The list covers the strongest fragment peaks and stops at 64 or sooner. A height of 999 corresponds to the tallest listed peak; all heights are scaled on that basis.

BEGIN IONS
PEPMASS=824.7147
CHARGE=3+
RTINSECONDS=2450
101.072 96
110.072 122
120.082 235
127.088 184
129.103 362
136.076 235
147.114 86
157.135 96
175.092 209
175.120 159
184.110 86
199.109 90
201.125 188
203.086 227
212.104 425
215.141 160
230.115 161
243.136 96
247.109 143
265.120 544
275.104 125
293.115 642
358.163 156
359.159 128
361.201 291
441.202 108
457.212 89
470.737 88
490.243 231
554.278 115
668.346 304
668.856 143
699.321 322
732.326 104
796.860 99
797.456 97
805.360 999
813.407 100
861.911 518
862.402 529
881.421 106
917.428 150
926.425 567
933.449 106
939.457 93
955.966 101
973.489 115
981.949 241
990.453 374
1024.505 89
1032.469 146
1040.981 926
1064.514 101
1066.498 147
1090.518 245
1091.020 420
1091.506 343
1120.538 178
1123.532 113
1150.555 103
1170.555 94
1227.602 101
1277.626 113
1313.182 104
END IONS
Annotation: 175.12 = y1, 361.20 = y2, 490.24 = y3, 881.42 = y6, 699.32 = y10^2, 805.36 = y12^2, 861.91 = y13^2, 926.43 = y14^2, 990.45 = y15^2, 1040.98 = y16^2, 1090.52 = y17^2, 293.12 = b2, 917.43 = y14-H2O^2, 981.95 = y15-NH3^2, 1032.47 = y16-NH3^2, 275.10 = b2-H2O, 732.33 = b6-H2O, 265.12 = a2, 201.13 = int(VT), 212.10 = int(TQ-H2O), 215.14 = int(EI-CO), 230.12 = int(TQ), 243.14 = int(EI), 359.16 = int(TQE), 101.07 = immonium Q, 136.08 = immonium Y, 1091.02 = y17^2 13C
Best hit: EYVTQEIPDNMRDLYDEWR
How sure: 0.99
Elemental formula: C108H158N28O37S
Theoretical neutral mass: 2471.1063 Da
Explained intensity: 61%
Bonds covered: 11 of 18
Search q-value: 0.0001
Precursor neutral mass: 2471.122 Da
Stretches of unproven order: E1-Y2, P8-D9, N10-D13, L14-D16

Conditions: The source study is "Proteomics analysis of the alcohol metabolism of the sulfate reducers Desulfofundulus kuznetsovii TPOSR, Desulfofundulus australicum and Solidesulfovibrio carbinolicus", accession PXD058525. Sample conditions: material: cells; genotype: wild type; treatment: electron donor: methanol; dose: 20 mM; medium: sulfate basal medium with cobalt and vitamin B12; time: mid-exponential phase. Cleavage enzyme: trypsin. The spectra come from Orbitrap Exploris 480, and fragmentation was by HCD.